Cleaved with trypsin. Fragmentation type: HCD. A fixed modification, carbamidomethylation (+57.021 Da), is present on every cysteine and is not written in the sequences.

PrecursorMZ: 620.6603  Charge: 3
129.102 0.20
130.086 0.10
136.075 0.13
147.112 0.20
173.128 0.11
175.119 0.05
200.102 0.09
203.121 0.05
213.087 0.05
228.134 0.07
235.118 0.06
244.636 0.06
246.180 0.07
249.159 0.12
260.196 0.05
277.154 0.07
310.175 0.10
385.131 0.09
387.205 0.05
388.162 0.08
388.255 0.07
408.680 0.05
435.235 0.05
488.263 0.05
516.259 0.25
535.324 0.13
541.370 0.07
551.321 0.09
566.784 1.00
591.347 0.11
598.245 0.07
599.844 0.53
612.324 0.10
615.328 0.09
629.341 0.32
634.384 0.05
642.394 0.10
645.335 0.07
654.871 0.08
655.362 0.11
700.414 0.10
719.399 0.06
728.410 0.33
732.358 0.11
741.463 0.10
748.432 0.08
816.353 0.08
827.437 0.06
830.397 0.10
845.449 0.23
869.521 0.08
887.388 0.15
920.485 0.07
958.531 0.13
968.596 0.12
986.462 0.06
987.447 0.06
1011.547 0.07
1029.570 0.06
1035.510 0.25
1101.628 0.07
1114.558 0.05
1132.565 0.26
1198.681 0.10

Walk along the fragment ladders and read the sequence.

The precursor is at m/z 620.6603, its charge is 3+, and its neutral mass is 1858.959 Da.

y fragments, read from the C-terminus, starting with one water and one proton (19.018):
y1 147.112: +128.094 = K
y2 246.180: +99.068 = V
y4 388.255: +142.075 = possibly A + A
y5 535.324: +147.069 = F
y6 634.384: +99.060 = V
y7 748.432: +114.048 = N
y9 920.485: +172.053 = perhaps D + G (order unknown)
y10 1035.510: +115.025 = possibly D
y11 1132.565: +97.055 = P
Delta mass, final y ion to intact peptide (MH+): 727.40 = an open gap

Series: b; read from: N-terminus; start: a proton (1.007):
b? 516.259: +515.252 = an open gap
b? 629.341: +113.082 = L/I
b? 728.410: +99.069 = V

Sequence with mass gaps: [gap 515.252]LVP[gap 115.025][gap 172.053]NVF[gap 142.075]VK. L = Leu or Ile.

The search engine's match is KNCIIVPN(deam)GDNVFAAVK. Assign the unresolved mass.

KNC(cam)I weighs 515.253, for the gap of 515.252.
N(deam) weighs 115.027, for the gap of 115.025.
GD weighs 172.048, for the gap of 172.053.
AA weighs 142.074, for the gap of 142.075.
Total: 1858.961 Da calculated, 1858.959 Da from the precursor.

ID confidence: 99%
Fragment matches: {"y1": 147.112, "y2": 246.180, "y4": 388.255, "y5": 535.324, "y6": 634.384, "y7": 748.432, "y9": 920.485, "y10": 1035.510, "y11": 1132.565, "y11^2+": 566.784, "b4": 516.259, "b5": 629.341, "b6": 728.410, "y1-18": 129.102, "y1-17": 130.086, "y8-18": 845.449, "y11-18": 1114.558, "a4": 488.263, "a6": 700.414, "int. PN(deam)": 213.087, "int. PN(deam)GD": 385.131, "int. CII": 387.205, "int. NCI": 388.162, "int. PN(deam)GDNV": 598.245}